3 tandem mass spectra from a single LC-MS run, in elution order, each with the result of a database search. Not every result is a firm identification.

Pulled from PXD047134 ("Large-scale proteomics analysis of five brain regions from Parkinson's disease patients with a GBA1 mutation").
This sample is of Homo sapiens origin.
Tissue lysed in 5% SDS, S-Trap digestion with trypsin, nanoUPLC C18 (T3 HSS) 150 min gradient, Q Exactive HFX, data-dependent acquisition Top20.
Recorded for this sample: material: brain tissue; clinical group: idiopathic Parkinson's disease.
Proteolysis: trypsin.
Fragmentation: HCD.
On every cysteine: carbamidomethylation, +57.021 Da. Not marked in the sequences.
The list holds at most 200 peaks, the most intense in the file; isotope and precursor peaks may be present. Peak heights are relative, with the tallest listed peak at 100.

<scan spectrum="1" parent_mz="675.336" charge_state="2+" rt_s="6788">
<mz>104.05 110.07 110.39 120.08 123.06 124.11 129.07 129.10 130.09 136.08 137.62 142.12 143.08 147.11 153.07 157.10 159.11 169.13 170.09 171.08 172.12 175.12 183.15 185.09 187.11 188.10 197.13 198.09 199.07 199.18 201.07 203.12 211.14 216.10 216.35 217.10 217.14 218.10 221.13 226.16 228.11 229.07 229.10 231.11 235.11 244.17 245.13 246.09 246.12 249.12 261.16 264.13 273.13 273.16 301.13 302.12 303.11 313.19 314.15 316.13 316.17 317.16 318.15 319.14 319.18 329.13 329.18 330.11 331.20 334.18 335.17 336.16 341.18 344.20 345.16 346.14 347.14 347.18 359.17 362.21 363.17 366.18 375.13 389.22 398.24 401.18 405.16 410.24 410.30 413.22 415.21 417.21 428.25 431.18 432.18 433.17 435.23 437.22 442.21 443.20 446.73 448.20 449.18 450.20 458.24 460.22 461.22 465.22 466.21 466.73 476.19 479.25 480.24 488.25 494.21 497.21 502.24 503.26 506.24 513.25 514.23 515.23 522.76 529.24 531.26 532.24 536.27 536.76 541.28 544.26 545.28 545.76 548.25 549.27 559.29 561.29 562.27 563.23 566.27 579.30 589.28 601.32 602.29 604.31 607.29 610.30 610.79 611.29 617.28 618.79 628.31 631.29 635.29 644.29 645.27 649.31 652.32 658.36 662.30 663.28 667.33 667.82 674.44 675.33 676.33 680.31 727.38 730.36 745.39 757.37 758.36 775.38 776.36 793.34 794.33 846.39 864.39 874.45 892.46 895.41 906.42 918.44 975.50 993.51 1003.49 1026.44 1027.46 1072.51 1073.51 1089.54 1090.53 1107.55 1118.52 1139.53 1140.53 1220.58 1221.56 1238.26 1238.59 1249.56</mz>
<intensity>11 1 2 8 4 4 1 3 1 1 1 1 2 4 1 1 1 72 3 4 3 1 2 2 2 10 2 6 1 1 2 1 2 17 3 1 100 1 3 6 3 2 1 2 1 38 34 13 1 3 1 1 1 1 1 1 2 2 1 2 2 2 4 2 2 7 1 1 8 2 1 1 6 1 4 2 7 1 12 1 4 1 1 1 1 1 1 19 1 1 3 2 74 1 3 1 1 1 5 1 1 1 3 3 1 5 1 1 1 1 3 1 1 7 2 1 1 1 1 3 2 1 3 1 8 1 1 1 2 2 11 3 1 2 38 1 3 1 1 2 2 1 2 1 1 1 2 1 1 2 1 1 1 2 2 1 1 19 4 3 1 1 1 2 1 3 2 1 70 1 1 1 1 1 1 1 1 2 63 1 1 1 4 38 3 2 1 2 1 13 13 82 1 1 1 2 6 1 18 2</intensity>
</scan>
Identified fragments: none
Shortlist: unidentified

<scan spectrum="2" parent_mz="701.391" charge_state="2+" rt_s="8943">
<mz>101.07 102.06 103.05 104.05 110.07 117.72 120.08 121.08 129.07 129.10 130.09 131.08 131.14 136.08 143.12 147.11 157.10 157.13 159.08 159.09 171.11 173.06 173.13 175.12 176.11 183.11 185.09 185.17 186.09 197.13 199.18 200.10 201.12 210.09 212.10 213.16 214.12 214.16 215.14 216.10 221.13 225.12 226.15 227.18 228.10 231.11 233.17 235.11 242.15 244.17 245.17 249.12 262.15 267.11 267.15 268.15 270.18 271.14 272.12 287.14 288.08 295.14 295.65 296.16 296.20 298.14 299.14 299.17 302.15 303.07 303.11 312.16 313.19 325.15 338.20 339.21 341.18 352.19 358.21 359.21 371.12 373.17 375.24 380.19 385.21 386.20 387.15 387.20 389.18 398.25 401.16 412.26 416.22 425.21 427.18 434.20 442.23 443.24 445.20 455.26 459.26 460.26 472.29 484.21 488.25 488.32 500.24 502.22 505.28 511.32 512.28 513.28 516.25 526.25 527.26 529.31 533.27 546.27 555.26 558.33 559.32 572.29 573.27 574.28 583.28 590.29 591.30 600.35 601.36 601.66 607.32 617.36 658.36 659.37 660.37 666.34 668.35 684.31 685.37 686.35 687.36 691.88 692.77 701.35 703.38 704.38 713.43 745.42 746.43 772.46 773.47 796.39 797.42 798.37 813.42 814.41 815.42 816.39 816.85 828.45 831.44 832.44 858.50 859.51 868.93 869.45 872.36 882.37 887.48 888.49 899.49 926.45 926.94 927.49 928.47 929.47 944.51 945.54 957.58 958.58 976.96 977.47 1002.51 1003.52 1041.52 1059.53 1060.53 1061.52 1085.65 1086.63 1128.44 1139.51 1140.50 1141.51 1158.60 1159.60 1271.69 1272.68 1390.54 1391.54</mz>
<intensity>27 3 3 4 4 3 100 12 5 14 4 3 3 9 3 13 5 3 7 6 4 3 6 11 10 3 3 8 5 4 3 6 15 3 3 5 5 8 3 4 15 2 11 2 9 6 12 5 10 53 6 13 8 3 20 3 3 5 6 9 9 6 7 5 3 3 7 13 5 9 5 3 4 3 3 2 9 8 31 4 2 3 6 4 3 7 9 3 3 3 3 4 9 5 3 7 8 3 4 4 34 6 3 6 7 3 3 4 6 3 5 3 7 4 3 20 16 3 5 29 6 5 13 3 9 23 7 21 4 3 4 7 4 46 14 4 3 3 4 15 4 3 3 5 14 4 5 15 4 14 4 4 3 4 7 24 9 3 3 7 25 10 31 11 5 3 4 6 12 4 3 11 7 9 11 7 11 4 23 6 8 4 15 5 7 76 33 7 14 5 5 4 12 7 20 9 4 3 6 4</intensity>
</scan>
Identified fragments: 175.12 y1, 262.15 y2, 375.24 y3, 488.32 y4, 617.36 y5, 745.42 y6, 858.50 y7, 957.58 y8, 159.08 b2, 358.21 y3-NH3, 228.10 b3-H2O, 299.14 b4-H2O, 131.08 a2, 101.07 immonium Q, 102.06 immonium E, 359.21 y3-NH3 M+1, 746.43 y6 M+1, 859.51 y7 M+1, 958.58 y8 M+1
Shortlist:
#1 ASSAQVLQELLSR - 90%
Calculated mass: 1400.7623 Da; Order not shown by the fragments: A1-S2, S3-Q5

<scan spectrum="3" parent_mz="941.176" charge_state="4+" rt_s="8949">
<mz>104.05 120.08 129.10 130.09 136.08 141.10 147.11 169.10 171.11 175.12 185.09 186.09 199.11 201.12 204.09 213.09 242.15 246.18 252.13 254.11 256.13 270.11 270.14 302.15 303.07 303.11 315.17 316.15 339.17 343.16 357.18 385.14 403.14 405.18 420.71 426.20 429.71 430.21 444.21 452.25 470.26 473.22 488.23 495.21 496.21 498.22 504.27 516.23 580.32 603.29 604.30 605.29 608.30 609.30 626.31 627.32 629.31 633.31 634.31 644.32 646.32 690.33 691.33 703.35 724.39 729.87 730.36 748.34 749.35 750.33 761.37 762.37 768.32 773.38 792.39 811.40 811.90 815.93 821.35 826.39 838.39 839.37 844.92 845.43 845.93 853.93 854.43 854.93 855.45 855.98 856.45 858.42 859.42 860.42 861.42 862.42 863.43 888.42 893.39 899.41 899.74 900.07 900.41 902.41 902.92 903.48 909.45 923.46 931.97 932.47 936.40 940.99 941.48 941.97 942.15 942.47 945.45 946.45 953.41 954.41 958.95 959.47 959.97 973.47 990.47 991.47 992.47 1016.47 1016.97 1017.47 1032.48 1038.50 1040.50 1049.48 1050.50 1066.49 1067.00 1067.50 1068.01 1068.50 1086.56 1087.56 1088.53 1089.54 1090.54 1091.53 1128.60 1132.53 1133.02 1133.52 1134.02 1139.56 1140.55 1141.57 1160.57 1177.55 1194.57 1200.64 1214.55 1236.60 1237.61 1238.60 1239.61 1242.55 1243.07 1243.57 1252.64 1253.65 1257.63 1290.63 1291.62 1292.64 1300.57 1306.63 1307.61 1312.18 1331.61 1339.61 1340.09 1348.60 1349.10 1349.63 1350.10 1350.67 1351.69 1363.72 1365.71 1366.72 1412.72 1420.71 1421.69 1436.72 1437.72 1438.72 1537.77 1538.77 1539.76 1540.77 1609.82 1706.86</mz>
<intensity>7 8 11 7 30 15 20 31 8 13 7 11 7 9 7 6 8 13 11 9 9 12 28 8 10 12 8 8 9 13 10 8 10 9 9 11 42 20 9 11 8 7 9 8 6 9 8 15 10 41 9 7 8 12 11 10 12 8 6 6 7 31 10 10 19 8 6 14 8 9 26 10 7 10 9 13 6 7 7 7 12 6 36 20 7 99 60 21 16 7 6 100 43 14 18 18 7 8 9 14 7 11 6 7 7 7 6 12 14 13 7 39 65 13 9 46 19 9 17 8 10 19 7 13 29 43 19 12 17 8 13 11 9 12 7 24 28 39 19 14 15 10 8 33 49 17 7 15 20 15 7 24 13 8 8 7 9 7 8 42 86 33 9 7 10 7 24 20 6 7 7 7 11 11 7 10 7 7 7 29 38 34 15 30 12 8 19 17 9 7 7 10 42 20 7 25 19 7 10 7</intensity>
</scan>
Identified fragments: 175.12 y1, 603.29 y5, 302.15 y5++, 690.33 y6, 761.37 y7, 858.42 y8, 429.71 y8++, 945.45 y9, 473.22 y9++, 1032.48 y10, 1307.61 y13, 838.39 y16++, 902.41 y17++, 958.95 y18++, 1016.47 y19++, 1132.53 y21++, 1242.55 y23++, 1348.60 y25++, 899.41 y25+++, 201.12 b2, 316.15 b3, 768.32 b7, 839.37 b8, 953.41 b9, 1066.49 b10, 488.23 y4-H2O, 420.71 y8-H2O++, 1339.61 y25-H2O++, 1340.09 y25-NH3++, 821.35 b8-H2O, 256.13 internal SPA, 270.11 internal PN[Deamidated]G, 343.16 internal SSPA, 357.18 internal DLQ, 430.21 internal MANL, 104.05 immonium M, 120.08 immonium F, 136.08 immonium Y, 604.30 y5 M+1, 691.33 y6 M+1, 762.37 y7 M+1, 859.42 y8 M+1, 860.42 y8 M+2, 899.74 y25+++ M+1, 900.07 y25+++ M+2, 900.41 y25+++ M+3, 902.92 y17++ M+1, 946.45 y9 M+1, 954.41 b9 M+1, 1016.97 y19++ M+1, 1017.47 y19++ M+2, 1243.07 y23++ M+1, 1243.57 y23++ M+2, 1349.10 y25++ M+1
Shortlist:
#1 LSDSSFMANLPN[Deamidated]GYMTDLQRPDSSTSSPASPAMER - 90%
Calculated mass: 3760.6655 Da; Order not shown by the fragments: L1-S2, S4-M7, P11-N12, G13-Y14, M15-T16, R20-D22, S23-T25, P31-E34